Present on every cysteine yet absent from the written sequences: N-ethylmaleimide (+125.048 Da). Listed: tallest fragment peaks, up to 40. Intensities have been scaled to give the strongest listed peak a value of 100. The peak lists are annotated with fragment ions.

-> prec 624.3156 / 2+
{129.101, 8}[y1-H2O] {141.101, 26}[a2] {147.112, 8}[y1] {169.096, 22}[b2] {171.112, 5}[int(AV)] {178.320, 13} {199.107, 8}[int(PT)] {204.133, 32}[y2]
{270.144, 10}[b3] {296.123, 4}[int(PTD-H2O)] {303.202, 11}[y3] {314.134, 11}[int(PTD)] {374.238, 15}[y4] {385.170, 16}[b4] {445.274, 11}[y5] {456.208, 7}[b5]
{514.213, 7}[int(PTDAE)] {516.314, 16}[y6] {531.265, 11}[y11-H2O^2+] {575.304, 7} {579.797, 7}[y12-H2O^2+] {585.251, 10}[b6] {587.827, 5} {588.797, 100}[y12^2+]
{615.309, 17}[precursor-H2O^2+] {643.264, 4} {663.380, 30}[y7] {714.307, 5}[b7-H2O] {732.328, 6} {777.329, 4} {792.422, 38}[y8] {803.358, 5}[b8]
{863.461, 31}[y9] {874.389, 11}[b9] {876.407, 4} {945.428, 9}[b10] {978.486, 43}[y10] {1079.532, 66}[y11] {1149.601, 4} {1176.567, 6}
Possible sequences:
#1 APTDAEFAAAVGK (99%)
Bond coverage: 12 of 12 | Species: Rhodotorula toruloides | Precursor neutral mass: 1246.617 Da | Order not fixed by the main ion series: none

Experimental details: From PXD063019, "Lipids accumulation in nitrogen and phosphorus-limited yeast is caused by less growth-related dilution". Species listed for the study: Yarrowia lipolytica and Rhodotorula toruloides. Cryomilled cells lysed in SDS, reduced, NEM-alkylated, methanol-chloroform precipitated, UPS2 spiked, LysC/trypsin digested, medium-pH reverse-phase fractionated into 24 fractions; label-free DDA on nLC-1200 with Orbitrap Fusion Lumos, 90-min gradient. Recorded for this sample: strain: IFO0880; material: cells; method: label-free data-dependent acquisition, Orbitrap Fusion Lumos. The proteins had been digested by trypsin. Fragmentation technique: HCD.